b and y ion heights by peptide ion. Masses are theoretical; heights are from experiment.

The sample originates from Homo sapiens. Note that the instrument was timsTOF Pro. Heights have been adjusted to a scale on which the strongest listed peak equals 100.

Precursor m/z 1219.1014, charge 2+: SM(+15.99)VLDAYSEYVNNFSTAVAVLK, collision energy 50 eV
(235.075; 48) b2
(260.197; 54) y2
(334.143; 37) b3
(359.265; 13) y3
(430.302; 65) y4
(447.227; 54) b4
(529.371; 15) y5
(562.254; 100) b5
(600.408; 29) y6
(633.291; 86) b6
(701.456; 33) y7
(788.488; 14) y8
(796.355; 82) b7
(883.387; 49) b8
(935.556; 13) y9
(1012.429; 48) b9
(1049.599; 30) y10
(1163.642; 61) y11
(1175.493; 52) b10
(1274.561; 75) b11
(1388.604; 56) b12
(1425.774; 66) y13
(1554.816; 67) y14
(1641.848; 14) y15

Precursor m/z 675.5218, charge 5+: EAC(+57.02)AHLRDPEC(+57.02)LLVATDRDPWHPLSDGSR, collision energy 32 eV
(317.661; 24) y6++
(319.172; 31) y3
(361.118; 32) b3
(366.188; 43) y7++
(419.703; 35) b7++
(434.199; 41) y4
(434.717; 50) y8++
(477.217; 51) b8++
(521.231; 77) y5
(525.743; 41) b9++
(527.757; 36) y9++
(569.214; 25) b5
(576.283; 55) y10++
(634.315; 64) y6
(670.280; 10) b11++
(682.298; 28) b6
(711.847; 26) y12++
(726.822; 34) b12++
(731.368; 100) y7
(769.361; 30) y13++
(783.364; 29) b13++
(819.885; 24) y14++
(838.399; 24) b7
(855.403; 22) y15++
(868.416; 11) b15++
(868.427; 16) y8
(904.937; 35) y16++
(953.426; 5) b8
(961.479; 20) y17++
(1018.021; 25) y18++
(1054.506; 11) y9
(1098.037; 5) y19++
(1112.018; 27) b19++
(1151.559; 15) y10
(1162.558; 29) y20++
(1253.584; 11) b21++

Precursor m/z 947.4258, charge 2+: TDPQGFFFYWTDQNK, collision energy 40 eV
(217.082; 18) b2
(314.135; 26) b3
(389.214; 30) y3
(442.193; 21) b4
(499.215; 100) b5
(504.241; 58) y4
(605.289; 85) y5
(646.283; 95) b6
(791.368; 75) y6
(793.352; 28) b7
(940.420; 29) b8
(954.432; 44) y7
(1101.500; 26) y8
(1103.483; 41) b9
(1248.568; 17) y9
(1289.563; 4) b10
(1395.637; 9) y10
(1452.658; 12) y11

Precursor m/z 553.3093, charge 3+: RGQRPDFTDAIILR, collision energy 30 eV
(288.203; 33) y2
(355.688; 34) b6++
(401.287; 35) y3
(429.222; 49) b7++
(479.746; 6) b8++
(498.290; 42) b4
(514.371; 44) y4
(537.260; 92) b9++
(572.778; 28) b10++
(585.408; 66) y5
(595.342; 29) b5
(629.320; 100) b11++
(685.862; 16) b12++
(700.435; 49) y6
(722.899; 55) y12++
(742.404; 66) b13++
(751.410; 28) y13++
(801.483; 52) y7
(948.551; 63) y8
(1063.578; 40) y9
(1073.512; 38) b9
(1160.631; 20) y10

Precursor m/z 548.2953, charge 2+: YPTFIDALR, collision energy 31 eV
(261.123; 36) b2
(359.240; 39) y3
(362.171; 19) b3
(474.267; 88) y4
(587.351; 97) y5
(734.420; 75) y6
(737.350; 12) b6
(835.467; 100) y7
(932.520; 13) y8

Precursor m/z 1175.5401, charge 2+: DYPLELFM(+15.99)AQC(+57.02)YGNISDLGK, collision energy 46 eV
(317.218; 100) y3
(376.150; 49) b3
(432.245; 61) y4
(489.234; 72) b4
(519.277; 83) y5
(618.277; 66) b5
(632.361; 71) y6
(731.361; 38) b6
(746.404; 39) y7
(803.426; 52) y8
(878.429; 80) b7
(966.489; 34) y9
(1025.465; 47) b8
(1126.520; 31) y10
(1254.578; 32) y11
(1325.615; 14) y12
(1472.651; 42) y13
(1619.719; 24) y14

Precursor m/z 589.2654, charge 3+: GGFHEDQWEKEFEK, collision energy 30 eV
(340.684; 34) y5++
(399.178; 38) b4
(405.206; 10) y6++
(423.224; 82) y3
(479.196; 21) b8++
(498.245; 71) y7++
(528.220; 36) b5
(543.717; 61) b9++
(552.266; 51) y4
(562.275; 22) y8++
(619.788; 100) y9++
(643.247; 14) b6
(672.286; 24) b11++
(680.361; 57) y5
(684.309; 37) y10++
(745.820; 44) b12++
(752.839; 60) y11++
(771.306; 60) b7
(809.404; 17) y6
(810.342; 32) b13++
(957.385; 49) b8
(995.483; 14) y7
(1086.427; 31) b9
(1238.569; 36) y9

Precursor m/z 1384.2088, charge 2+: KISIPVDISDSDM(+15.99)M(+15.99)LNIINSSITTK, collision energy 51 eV
(442.302; 91) b4
(636.356; 65) y6
(638.424; 54) b6
(750.399; 62) y7
(753.451; 100) b7
(1068.594; 87) b10

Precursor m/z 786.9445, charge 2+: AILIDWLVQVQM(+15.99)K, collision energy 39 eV
(294.148; 34) y2
(298.213; 30) b3
(411.297; 16) b4
(422.207; 39) y3
(521.275; 46) y4
(526.324; 36) b5
(649.334; 47) y5
(712.403; 28) b6
(748.402; 100) y6
(825.487; 16) b7
(861.486; 26) y7
(1047.566; 46) y8
(1162.593; 24) y9
(1275.677; 18) y10
(1388.761; 6) y11

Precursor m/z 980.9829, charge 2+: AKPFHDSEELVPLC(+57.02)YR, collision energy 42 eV
(498.213; 82) y3
(581.319; 63) b5
(696.346; 88) b6
(708.350; 100) y5
(807.418; 100) y6
(1041.464; 75) b9
(1253.616; 25) b11

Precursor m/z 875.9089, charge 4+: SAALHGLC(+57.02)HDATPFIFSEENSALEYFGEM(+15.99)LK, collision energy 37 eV
(230.114; 58) b3
(260.197; 60) y2
(343.198; 100) b4
(407.232; 23) y3
(452.218; 96) y7++
(531.743; 57) b10++
(536.275; 54) y4
(537.278; 45) b6
(567.261; 29) b11++
(573.281; 68) y9++
(593.296; 85) y5
(608.800; 84) y10++
(617.785; 86) b12++
(650.362; 34) b7
(652.316; 69) y11++
(739.846; 93) b14++
(740.365; 53) y6
(773.858; 10) y13++
(796.388; 96) b15++
(869.922; 93) b16++
(903.428; 93) y7
(955.430; 10) y16++
(977.959; 40) b18++
(1032.471; 52) y8
(1042.481; 48) b19++
(1062.479; 68) b10
(1133.516; 44) b11
(1143.018; 46) b21++
(1145.555; 43) y9
(1178.537; 45) b22++
(1184.556; 46) y20++
(1216.592; 42) y10
(1234.563; 32) b12
(1235.079; 52) b23++
(1299.600; 65) b24++
(1303.624; 33) y11

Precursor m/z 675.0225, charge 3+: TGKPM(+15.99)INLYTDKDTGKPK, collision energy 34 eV
(244.166; 72) y2
(287.171; 34) b3
(379.697; 88) b7++
(384.224; 25) b4
(387.229; 65) y7++
(429.282; 74) y4
(436.239; 8) b8++
(495.267; 51) y9++
(530.330; 44) y5
(531.260; 44) b5
(568.294; 49) b10++
(576.798; 46) y10++
(625.808; 57) b11++
(644.344; 48) b6
(645.357; 100) y6
(690.362; 54) y12++
(746.904; 48) y13++
(747.369; 41) b13++
(758.387; 43) b7
(773.452; 11) y7
(820.422; 59) y14++
(868.948; 58) y15++
(871.471; 17) b8
(888.479; 9) y8
(890.451; 67) b16++
(932.995; 62) y16++
(989.526; 40) y9
(1152.589; 8) y10
(1250.609; 9) b11

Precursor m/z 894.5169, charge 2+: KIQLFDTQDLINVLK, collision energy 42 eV
(242.186; 63) b2
(260.197; 49) y2
(359.265; 27) y3
(370.245; 51) b3
(473.308; 48) y4
(483.329; 100) b4
(586.392; 54) y5
(630.397; 98) b5
(699.476; 44) y6
(745.424; 8) b6
(814.503; 23) y7
(846.472; 19) b7
(942.562; 40) y8
(974.531; 19) b8
(1043.609; 23) y9
(1089.557; 11) b9
(1158.636; 36) y10
(1202.642; 24) b10
(1305.705; 31) y11
(1418.789; 46) y12
(1528.837; 34) b13
(1546.848; 49) y13